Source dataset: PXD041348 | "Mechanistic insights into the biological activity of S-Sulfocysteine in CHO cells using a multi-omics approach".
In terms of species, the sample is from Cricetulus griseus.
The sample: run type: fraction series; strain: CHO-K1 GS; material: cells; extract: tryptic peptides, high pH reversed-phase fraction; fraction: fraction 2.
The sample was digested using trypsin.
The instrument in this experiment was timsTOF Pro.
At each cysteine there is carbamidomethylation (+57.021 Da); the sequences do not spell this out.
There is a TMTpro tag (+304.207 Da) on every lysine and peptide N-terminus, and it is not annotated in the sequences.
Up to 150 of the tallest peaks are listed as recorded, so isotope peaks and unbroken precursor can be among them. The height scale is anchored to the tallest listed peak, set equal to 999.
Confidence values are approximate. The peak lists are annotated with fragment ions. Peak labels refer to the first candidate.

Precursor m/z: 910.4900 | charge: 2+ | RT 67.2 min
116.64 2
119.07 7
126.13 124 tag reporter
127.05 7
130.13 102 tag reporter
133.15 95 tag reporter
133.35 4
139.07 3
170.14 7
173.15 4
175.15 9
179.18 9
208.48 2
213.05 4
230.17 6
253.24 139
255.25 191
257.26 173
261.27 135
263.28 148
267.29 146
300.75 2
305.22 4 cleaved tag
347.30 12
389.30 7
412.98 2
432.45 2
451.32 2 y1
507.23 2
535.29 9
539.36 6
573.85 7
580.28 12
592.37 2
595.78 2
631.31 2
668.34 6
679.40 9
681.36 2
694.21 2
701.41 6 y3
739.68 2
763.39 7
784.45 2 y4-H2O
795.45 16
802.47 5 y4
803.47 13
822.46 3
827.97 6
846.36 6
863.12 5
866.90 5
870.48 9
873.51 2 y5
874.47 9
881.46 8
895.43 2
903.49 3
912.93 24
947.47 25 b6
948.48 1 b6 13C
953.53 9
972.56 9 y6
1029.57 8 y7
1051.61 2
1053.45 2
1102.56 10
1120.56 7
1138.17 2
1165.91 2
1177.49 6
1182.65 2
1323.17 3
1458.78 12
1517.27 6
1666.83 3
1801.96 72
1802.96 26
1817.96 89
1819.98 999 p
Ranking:
#1 DNEQGVATYSK (confidence 60%)
#2 anything else (confidence 40%)